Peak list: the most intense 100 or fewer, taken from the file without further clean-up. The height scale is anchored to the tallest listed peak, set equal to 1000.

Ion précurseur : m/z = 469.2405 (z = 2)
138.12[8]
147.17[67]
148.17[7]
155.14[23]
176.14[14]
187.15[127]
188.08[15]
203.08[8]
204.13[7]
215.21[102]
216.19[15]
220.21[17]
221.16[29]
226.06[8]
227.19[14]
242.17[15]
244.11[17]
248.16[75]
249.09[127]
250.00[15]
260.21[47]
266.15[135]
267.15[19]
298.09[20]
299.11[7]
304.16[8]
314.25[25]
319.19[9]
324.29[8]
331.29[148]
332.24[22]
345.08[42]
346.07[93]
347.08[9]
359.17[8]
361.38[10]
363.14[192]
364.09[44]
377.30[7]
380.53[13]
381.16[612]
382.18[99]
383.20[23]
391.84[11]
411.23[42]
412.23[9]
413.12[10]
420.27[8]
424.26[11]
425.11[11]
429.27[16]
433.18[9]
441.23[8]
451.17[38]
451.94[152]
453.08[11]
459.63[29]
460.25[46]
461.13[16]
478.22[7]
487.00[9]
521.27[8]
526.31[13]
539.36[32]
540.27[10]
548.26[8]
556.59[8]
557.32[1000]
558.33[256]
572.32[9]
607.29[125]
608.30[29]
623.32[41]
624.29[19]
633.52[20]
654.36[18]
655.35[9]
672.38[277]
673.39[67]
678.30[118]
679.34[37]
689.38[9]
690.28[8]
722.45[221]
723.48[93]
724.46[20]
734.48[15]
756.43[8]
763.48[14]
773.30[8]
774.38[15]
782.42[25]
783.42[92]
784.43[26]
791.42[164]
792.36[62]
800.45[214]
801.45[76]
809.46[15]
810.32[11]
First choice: HQDPEALK (0.99)
PTMs: none
Elemental formula: C40H64N12O14
Cleavages seen: 6 of 7
Taxon: Homo sapiens
Residues the ladder does not order: P4-E5
Marked peaks:
y1	147.17
y2	260.21
y3	331.29
y5	557.32
y6	672.38
y7	800.45
b2	266.15
b3	381.16
b5	607.29
b6	678.30
b7	791.42
y3-NH3	314.25
y5-H2O	539.36
y7-H2O	782.42
y7-NH3	783.42
b2-H2O	248.16
b2-NH3	249.09
b3-H2O	363.14
b3 13C	382.18
y5-H2O 13C	540.27
y5 13C	558.33
b5 13C	608.30
y6 13C	673.39
b6 13C	679.34
y7-NH3 13C	784.43
b7 13C	792.36
y7 13C	801.45

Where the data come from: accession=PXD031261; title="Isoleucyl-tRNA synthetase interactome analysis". Sample species: Homo sapiens. Sample conditions: strain: HEK293T; material: cells; extract: anti-Flag affinity purification eluate, in-gel tryptic digest. The digest was prepared with trypsin. MS2 spectra: CID, acquired on Orbitrap Fusion Lumos. Expect fragment mass errors of up to 0.5 m/z.